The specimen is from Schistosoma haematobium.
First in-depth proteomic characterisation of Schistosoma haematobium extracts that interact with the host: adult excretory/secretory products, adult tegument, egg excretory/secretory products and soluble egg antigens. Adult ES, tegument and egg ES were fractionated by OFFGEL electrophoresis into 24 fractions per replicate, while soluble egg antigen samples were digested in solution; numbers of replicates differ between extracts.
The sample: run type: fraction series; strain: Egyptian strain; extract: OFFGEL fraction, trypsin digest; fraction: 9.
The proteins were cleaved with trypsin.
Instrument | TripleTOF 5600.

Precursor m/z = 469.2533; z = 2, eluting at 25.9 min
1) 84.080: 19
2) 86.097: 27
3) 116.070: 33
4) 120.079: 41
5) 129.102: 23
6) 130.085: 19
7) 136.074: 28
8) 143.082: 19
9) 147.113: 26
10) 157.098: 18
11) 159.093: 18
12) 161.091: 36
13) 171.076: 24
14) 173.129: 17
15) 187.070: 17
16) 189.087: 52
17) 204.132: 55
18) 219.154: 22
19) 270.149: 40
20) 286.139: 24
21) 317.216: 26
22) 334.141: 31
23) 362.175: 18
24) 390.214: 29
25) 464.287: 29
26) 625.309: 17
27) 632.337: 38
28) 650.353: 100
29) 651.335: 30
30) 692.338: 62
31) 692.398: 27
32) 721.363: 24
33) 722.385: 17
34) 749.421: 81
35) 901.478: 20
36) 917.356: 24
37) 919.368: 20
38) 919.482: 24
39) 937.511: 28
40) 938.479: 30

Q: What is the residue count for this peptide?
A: 9 residues.

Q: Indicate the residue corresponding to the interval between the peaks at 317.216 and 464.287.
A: It works out to 147.071, which fits phenylalanine (F) (residue mass 147.068).

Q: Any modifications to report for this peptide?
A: No modifications to list.

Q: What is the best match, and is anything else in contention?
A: STGEVFAVK, probability 99%

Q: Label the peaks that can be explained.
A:
749.421: y7
189.087: b2
120.079: immonium F
161.091: a2
464.287: y4
692.398: y6
147.113: y1
317.216: y3
171.076: b2-18
286.139: internal GEV
129.102: y1-18
130.085: y1-17
84.080: immonium K-17

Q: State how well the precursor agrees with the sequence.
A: Computed m/z 469.2531, giving +0.4 ppm error.